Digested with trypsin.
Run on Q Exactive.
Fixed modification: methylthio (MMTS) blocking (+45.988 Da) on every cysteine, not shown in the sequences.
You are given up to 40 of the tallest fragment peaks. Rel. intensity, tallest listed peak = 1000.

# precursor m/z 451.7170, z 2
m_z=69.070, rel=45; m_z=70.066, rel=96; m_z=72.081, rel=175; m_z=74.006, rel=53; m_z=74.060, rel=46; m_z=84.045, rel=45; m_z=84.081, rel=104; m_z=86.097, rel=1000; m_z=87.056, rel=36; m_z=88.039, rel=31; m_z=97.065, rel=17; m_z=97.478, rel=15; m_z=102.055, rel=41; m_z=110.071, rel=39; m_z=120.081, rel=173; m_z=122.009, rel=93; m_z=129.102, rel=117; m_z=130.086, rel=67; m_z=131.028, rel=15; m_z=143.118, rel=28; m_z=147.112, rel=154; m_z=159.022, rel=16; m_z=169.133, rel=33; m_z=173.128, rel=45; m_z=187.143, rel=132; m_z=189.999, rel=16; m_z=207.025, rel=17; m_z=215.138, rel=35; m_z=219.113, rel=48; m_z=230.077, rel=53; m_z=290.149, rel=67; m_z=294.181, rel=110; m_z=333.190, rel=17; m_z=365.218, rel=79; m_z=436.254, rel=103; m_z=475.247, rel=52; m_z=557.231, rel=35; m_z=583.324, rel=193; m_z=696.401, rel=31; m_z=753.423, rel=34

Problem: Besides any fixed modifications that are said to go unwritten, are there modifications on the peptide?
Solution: None.

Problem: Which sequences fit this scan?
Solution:
1) CGIFAAFK, 0.99

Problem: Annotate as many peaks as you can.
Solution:
- 86.10: Imm-L/I
- 583.32: y5
- 120.08: Imm-F
- 147.11: y1
- 129.10: y1-H2O
- 294.18: y2
- 84.08: Imm-K-NH3
- 436.25: y4
- 122.01: a1
- 365.22: y3
- 290.15: internal-FAA
- 130.09: y1-NH3
- 219.11: internal-FA
- 753.42: y7
- 696.40: y6
- 207.03: b2